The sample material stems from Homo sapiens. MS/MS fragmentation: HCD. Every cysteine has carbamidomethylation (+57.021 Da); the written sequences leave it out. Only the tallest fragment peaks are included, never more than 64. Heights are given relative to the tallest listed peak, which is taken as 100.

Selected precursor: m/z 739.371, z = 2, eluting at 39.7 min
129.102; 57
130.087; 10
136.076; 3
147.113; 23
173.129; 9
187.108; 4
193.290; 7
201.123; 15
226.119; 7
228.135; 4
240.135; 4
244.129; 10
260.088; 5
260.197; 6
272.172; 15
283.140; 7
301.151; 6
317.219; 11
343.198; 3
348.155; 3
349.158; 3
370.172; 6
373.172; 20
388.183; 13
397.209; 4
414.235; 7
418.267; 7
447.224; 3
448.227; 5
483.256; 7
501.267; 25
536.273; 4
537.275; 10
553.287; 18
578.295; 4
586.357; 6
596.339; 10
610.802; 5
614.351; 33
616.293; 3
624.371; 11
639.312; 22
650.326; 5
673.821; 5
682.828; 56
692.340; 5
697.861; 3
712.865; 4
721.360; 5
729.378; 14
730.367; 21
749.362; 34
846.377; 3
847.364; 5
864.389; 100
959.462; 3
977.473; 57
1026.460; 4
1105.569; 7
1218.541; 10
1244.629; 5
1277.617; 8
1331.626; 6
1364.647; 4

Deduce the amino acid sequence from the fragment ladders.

Precursor m/z = 739.371, charge = 2+, neutral mass = 1476.727 Da.

Starting from water plus a proton (19.018), the y series reads from the C-terminus:
y1 147.113: +128.095 = K
y2 260.197: +113.084 = L/I
y3 317.219: +57.022 = G
y4 418.267: +101.048 = T
y5 578.295: +160.028 = C(+57.02)
y6 692.340: +114.045 = N
y7 749.362: +57.022 = G
y8 864.389: +115.027 = perhaps D
y9 977.473: +113.084 = L/I
y10 1105.569: +128.096 = K
y12 1277.617: +172.048 = a gap (could be D + G, in either order)
y13 1364.647: +87.030 = S
Last y -> MH+ (whole peptide): 113.09 = L/I

b ions, from the N-terminus, starting at a proton (1.007):
b2 201.123: +200.116 = a gap (could be L/I + S, or T + V, in either order)
b4 373.172: +172.049 = a gap (could be D + G, in either order)
b5 501.267: +128.095 = K
b6 614.351: +113.084 = L/I
b7 729.378: +115.027 = perhaps D
b ion 1218.541: +489.163 = a gap that this step does not resolve
b ion 1331.626: +113.085 = L/I
From the final b ion to the full peptide (MH+, water subtracted): 128.10 = K

So far the sequence reads LS(172.049 Da)KL(115.027 Da)GNCTGLK, with masses in place of the unread parts. Mass does not tell L from I, so L stands for either.

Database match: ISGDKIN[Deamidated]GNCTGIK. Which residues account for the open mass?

GD weighs 172.048, for the gap of 172.049.
N[Deamidated] weighs 115.027, for the gap of 115.027.
Calculated mass 1476.724 Da; observed 1476.727 Da.

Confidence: 99%
Annotated peaks: 864.389: y8; 129.102: y1-H2O; 977.473: y9; 682.828: y13 2+; 749.362: y7; 614.351: b6; 501.267: b5; 147.113: y1; 639.312: y12 2+; 730.367: parent-H2O 2+; 373.172: b4; 553.287: y10 2+; 201.123: b2; 729.378: b7; 388.183: int SGDK; 317.219: y3; 130.087: y1-NH3; 1218.541: b12; 596.339: b6-H2O; 244.129: int DK; 173.129: a2; 1277.617: y12; 414.235: int GDKI; 418.267: y4; 483.256: b5-H2O; 1105.569: y10; 586.357: a6; 301.151: int GDK; 260.197: y2; 1331.626: b13; 673.821: y13-H2O 2+; 692.340: y6; 260.088: int SGD; 610.802: y11 2+; 847.364: y8-NH3; 1364.647: y13; 578.295: y5; 240.135: b3-H2O; 959.462: y9-H2O; 846.377: y8-H2O